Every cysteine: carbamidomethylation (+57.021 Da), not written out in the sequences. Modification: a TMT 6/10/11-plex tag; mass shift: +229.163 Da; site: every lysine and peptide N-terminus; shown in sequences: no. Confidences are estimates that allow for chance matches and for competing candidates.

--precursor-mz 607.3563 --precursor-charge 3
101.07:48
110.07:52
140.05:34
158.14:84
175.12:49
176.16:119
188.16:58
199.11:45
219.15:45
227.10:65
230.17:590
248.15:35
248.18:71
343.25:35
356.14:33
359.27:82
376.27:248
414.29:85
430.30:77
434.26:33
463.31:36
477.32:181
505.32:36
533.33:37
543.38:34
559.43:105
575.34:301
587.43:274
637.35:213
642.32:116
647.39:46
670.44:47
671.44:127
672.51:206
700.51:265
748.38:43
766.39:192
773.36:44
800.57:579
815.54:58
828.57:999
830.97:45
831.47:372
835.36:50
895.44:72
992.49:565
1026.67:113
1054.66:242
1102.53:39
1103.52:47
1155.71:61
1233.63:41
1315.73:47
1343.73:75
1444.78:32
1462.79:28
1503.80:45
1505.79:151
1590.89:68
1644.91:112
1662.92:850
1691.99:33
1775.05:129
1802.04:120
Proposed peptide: KLQPEECTK - 99%
Molecular formula: C71[13C]12H141N16[15N]3O23S; Error: -0.6 ppm; Share of listed intensity explained: 59%; Bond coverage: 8 of 8; Observed mass: 1819.047 Da; Termini: one end was not made by the enzyme; Order not fixed by the main ion series: none
Labelled peaks:
101.07:48 = immonium Q
110.07:52 = ?
140.05:34 = ?
158.14:84 = ?
175.12:49 = ?
176.16:119 = ?
188.16:58 = ?
199.11:45 = int PE-CO
219.15:45 = ?
227.10:65 = int PE
230.17:590 = intact tag
248.15:35 = ?
248.18:71 = ?
343.25:35 = ?
356.14:33 = int PEE
359.27:82 = ?
376.27:248 = y1
414.29:85 = ?
430.30:77 = ?
434.26:33 = ?
463.31:36 = b4++
477.32:181 = y2
505.32:36 = ?
533.33:37 = ?
543.38:34 = ?
559.43:105 = a1
575.34:301 = ?
587.43:274 = b1
637.35:213 = y3
642.32:116 = ?
647.39:46 = ?
670.44:47 = ?
671.44:127 = ?
672.51:206 = a2
700.51:265 = b2
748.38:43 = y4-H2O
766.39:192 = y4
773.36:44 = ?
800.57:579 = a3
815.54:58 = ?
828.57:999 = b3
830.97:45 = ?
831.47:372 = ?
835.36:50 = ?
895.44:72 = y5
992.49:565 = y6
1026.67:113 = a5
1054.66:242 = b5
1102.53:39 = y7-H2O
1103.52:47 = y7-NH3
1155.71:61 = ?
1233.63:41 = y8
1315.73:47 = a7
1343.73:75 = b7
1444.78:32 = b8
1462.79:28 = ?
1503.80:45 = ?
1505.79:151 = ?
1590.89:68 = ?
1644.91:112 = ?
1662.92:850 = ?
1691.99:33 = ?
1775.05:129 = ?
1802.04:120 = ?

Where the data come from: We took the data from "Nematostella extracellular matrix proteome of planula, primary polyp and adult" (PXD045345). The sample under study is from Nematostella vectensis. Proteins were cut into peptides with trypsin. Instrument used: Q Exactive.